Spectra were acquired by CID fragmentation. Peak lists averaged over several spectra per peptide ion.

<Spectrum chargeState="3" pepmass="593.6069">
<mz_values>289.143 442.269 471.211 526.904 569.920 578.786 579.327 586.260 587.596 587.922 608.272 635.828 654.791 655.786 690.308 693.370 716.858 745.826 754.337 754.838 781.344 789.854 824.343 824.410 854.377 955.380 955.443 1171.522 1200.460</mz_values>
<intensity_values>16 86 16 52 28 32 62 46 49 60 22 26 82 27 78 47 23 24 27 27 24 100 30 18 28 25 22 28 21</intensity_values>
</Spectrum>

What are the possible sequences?
AEAQAHSEMMNHGPIR 0.99

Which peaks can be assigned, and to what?
442.269 is y4, 471.211 is b5, 526.904 is y14³⁺, 569.920 is y15³⁺, 579.327 is y5, 586.260 is y10²⁺, 587.596 is parent-H2O³⁺, 587.922 is parent-NH3³⁺, 608.272 is b6, 654.791 is y11²⁺, 690.308 is y12²⁺, 693.370 is y6, 745.826 is y13-NH3²⁺, 754.337 is y13²⁺, 754.838 is y13²⁺ iso1, 781.344 is y14-NH3²⁺, 789.854 is y14²⁺, 824.343 is b8, 824.410 is y7, 854.377 is y15²⁺, 955.380 is b9, 955.443 is y8, 1171.522 is y10, 1200.460 is b11